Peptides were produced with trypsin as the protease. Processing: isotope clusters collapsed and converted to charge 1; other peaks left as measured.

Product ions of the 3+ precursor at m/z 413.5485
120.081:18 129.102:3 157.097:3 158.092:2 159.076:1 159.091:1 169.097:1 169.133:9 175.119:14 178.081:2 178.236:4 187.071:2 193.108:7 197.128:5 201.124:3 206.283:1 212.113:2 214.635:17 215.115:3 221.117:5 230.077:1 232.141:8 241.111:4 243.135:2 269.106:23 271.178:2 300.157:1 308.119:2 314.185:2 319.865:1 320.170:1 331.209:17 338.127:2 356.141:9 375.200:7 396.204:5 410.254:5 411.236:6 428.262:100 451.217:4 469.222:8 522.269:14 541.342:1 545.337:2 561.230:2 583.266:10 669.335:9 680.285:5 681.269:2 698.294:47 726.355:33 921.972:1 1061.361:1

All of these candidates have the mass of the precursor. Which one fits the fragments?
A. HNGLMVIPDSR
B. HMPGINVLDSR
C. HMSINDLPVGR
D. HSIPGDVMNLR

Answer: C

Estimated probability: 0.99
Peaks accounted for:
129.102	internal VG-CO
157.097	internal VG
158.092	y1-NH3
169.133	internal PV-CO
175.119	y1
197.128	internal PV
201.124	internal SI
214.635	y4²⁺
215.115	y2-NH3
230.077	internal ND
232.141	y2
241.111	a2
269.106	b2
271.178	y5²⁺
314.185	y3-NH3
331.209	y3
338.127	b3-H2O
356.141	b3
410.254	y4-H2O
411.236	y4-NH3
428.262	y4
451.217	b4-H2O
469.222	b4
541.342	y5
583.266	b5
680.285	b6-H2O
681.269	b6-NH3
698.294	b6